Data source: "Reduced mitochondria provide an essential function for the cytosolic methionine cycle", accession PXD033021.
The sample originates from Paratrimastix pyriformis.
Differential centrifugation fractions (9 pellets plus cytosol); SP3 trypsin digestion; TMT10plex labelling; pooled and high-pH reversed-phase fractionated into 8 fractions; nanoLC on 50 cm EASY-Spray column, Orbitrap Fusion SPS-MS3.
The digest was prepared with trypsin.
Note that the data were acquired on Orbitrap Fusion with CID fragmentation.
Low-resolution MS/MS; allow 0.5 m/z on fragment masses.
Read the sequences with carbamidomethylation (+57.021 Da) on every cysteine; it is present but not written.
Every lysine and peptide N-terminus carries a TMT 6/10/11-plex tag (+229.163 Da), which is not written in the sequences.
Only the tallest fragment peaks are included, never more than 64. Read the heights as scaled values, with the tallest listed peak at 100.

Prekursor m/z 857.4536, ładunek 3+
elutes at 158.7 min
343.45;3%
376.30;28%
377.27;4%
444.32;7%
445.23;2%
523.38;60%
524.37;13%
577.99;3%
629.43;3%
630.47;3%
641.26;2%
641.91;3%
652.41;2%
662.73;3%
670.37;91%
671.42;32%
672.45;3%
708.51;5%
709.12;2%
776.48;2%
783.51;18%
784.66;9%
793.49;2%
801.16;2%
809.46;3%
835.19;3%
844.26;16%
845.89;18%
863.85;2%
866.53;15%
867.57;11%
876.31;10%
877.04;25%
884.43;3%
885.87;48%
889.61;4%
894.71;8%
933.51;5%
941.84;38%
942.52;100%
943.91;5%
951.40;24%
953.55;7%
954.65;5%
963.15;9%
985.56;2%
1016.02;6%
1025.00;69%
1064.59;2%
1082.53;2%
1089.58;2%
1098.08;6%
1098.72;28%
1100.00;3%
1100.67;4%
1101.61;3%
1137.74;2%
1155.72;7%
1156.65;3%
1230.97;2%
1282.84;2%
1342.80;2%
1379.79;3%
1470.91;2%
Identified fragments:
y1: 376.30
y2: 523.38
y4: 783.51
y5: 884.43
y6: 985.56
y7: 1100.67
y9^2: 708.51
y11^2: 809.46
b2: 444.32
b6: 866.53
b7: 953.55
b9: 1155.72
b16^2: 1025.00
b17^2: 1098.08
y3 or b4: 670.37
b13^2 or y12-H2O^2: 844.26
b15-H2O^2 or y14-H2O^2: 941.84
y14^2 or b15^2: 951.40
y1 isotope: 377.27
b2 isotope: 445.23
y2 isotope: 524.37
y4 isotope: 784.66
b7 isotope: 954.65
y7 isotope: 1101.61
b9 isotope: 1156.65
Peptide matches:
* LTPEPVSN[Deamidated]SWEDTTLFFK | good, 85%
PTMs: deamidation on N8; Molecular formula: C114[13C]8H182N22[15N]2O36; Mass error: +1.2 ppm; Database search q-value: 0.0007; From protein: DOMON domain-containing protein (PAPYR_83, A0ABQ8UWN4); Protein positions: 174-191; Species: Paratrimastix pyriformis; Residues whose order the peaks leave open: L1-T2, P3-V6, N8-S9, W10-E11, L15-F16